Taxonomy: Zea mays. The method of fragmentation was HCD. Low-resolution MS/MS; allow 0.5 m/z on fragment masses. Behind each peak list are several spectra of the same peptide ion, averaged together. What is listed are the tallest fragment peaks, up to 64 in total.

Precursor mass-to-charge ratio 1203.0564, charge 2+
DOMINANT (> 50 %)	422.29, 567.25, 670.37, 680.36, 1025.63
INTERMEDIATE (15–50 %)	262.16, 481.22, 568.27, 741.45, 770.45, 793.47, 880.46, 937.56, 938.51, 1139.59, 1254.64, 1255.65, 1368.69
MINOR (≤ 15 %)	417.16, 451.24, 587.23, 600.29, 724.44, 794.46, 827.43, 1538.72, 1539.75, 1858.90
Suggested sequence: LGS[Phospho]PIGYVGLNDDSGSILSSMSR [0.98]
Modifications: phosphorylation on S3; Matched intensity: 80%; Backbone bonds with an ion: 11 of 22; Residues the ladder does not order: L1-V8, D13-S14, S19-M21, S22-R23
Fragment assignments:
  262.16 y2
  417.16 b4-18
  567.25 y5
  568.27 y5 iso1
  587.23 b6-18
  670.37 b7-98
  680.36 y6
  741.45 y14(2+)
  793.47 y7
  794.46 y7 iso1
  880.46 y8
  937.56 y9
  938.51 y9 iso1
  1025.63 y20-18(2+)
  1139.59 y11
  1254.64 y12
  1255.65 y12 iso1
  1368.69 y13
  1538.72 y15
  1539.75 y15 iso1